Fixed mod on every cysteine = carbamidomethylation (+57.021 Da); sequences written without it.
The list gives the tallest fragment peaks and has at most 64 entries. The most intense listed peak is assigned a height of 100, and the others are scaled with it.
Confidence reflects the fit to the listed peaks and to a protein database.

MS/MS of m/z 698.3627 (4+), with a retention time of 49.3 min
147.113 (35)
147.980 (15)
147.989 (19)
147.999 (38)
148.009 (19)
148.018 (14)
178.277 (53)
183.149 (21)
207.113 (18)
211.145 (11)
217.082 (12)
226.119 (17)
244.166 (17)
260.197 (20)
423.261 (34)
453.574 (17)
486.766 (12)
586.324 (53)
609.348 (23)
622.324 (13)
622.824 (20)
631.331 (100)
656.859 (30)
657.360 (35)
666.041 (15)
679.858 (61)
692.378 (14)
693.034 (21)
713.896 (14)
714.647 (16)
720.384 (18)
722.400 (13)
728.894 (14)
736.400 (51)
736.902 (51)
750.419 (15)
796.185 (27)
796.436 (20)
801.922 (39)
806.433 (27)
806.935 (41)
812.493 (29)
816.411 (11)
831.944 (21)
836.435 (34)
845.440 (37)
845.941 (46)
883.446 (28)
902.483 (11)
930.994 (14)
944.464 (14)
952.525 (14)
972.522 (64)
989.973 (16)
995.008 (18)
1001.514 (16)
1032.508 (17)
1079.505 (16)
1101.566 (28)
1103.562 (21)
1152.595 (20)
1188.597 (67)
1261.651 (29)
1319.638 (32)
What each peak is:
y1+ +K 147.113
y2+ +I 260.197
y3+ +Y 423.261
y4+ +Y 586.324
y6+ +LL 812.493
y7+ +C 972.522
y7++ 486.766
y8+ +E 1101.566
y9+ +S 1188.597
y10+ +M 1319.638
b11+ 1261.651
b11++ 631.331
b12++ +P 679.858
b12+++ 453.574
b13++ +L 736.400
b14++ +M 801.922
b15++ +S 845.440
b17++ +EC 989.973
b11-H2O++ 622.324
b11-NH3++ 622.824
b15-H2O++ 836.435
int PL-CO 183.149
int PL 211.145
int SE 217.082
b13++ isotope 736.902
b15++ isotope 845.941
Candidates, best first:
* KTPHLVNLNEDPLMSECLLYYIK - very high, 99%
Mass error: +3.0 ppm

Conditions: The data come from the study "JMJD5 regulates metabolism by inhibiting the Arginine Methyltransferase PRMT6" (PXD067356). The study covers Homo sapiens and Mus musculus. Recorded for this sample: genotype: JMJD5 wild type. Digestion enzyme: trypsin. Instrument and fragmentation method: Orbitrap Fusion Lumos, HCD.